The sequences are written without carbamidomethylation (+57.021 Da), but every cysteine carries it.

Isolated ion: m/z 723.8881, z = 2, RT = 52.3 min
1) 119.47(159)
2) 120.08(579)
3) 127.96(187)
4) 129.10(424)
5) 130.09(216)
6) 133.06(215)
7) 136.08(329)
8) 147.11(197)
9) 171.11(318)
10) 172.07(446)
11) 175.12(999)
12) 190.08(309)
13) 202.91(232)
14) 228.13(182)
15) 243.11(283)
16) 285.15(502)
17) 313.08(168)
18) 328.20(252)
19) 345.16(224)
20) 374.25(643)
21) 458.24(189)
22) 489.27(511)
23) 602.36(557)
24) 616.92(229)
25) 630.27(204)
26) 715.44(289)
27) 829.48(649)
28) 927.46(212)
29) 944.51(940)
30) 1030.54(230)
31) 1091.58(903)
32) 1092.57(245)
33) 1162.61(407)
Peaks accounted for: {"imm F": 120.08, "b2": 171.11, "int. GN": 172.07, "y1": 175.12, "int. NI": 228.13, "int. GNA": 243.11, "b3": 285.15, "y3": 374.25, "y4": 489.27, "y5": 602.36, "y6": 715.44, "y7": 829.48, "y8": 944.51, "y9": 1091.58, "y10": 1162.61}
Matches:
1) IGNAFDNIIDAKR (99%)
Molecular formula: C63H103N19O20 | Monoisotopic mass: 1445.7627 Da | Mass error: -0.7 ppm | Bonds covered: 10 of 12 | Measured neutral mass: 1445.762 Da

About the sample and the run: Proteins were subjected to digestion with trypsin. Spectra from Q Exactive, fragmentation method HCD.